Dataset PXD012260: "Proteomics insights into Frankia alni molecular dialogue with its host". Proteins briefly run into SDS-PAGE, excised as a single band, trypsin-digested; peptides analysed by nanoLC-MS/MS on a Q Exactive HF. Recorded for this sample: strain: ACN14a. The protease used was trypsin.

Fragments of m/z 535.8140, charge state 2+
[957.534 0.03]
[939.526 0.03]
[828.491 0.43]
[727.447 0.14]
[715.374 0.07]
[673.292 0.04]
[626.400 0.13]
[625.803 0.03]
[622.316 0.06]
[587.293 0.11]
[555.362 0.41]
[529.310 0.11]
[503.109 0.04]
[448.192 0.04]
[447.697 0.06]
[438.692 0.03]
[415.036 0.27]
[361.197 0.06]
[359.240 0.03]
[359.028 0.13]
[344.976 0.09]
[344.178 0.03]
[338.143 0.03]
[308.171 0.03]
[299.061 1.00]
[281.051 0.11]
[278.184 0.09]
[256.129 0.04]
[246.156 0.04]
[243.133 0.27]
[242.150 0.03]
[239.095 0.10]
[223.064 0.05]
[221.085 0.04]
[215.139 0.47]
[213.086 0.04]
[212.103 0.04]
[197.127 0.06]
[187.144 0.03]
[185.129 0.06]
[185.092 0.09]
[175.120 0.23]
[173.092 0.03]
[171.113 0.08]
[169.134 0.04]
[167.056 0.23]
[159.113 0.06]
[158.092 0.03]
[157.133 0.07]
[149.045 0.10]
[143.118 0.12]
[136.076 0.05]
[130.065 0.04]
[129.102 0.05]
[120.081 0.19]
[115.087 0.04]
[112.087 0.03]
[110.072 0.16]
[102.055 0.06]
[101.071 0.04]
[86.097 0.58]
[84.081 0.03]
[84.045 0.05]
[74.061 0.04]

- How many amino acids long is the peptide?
  Number of residues: 10.

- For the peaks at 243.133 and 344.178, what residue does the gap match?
  The separation is 101.045, consistent with threonine (T) at residue mass 101.048.

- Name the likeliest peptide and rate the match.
  LETTAPVLAR - 99%

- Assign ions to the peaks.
  74.06 -> imm. T | 84.05 -> imm. E-H2O | 86.10 -> imm. L/I | 102.06 -> imm. E | 112.09 -> imm. R-NH3 | 157.13 -> int LA-CO | 158.09 -> y1-NH3 | 169.13 -> int PV-CO | 173.09 -> int TA | 175.12 -> y1 | 185.13 -> int LA | 197.13 -> int PV | 215.14 -> a2 | 243.13 -> b2 | 246.16 -> y2 | 278.18 -> y5²⁺ | 344.18 -> b3 | 359.24 -> y3 | 555.36 -> y5 | 626.40 -> y6 | 727.45 -> y7 | 828.49 -> y8 | 939.53 -> y9-H2O | 957.53 -> y9

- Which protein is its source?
  Phosphate-binding protein of phosphate ABC transporter (FRAAL4942, Q0RG06), residues 149 to 158.

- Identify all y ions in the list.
  y1, y2, y3, y5, y6, y7, y8 and y9.

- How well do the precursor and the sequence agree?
  A theoretical m/z of 535.8139 puts the error at +0.3 ppm.

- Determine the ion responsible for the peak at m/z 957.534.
  It is y9 at m/z 957.534: the last 9 residues (ETTAPVLAR), charge 1+.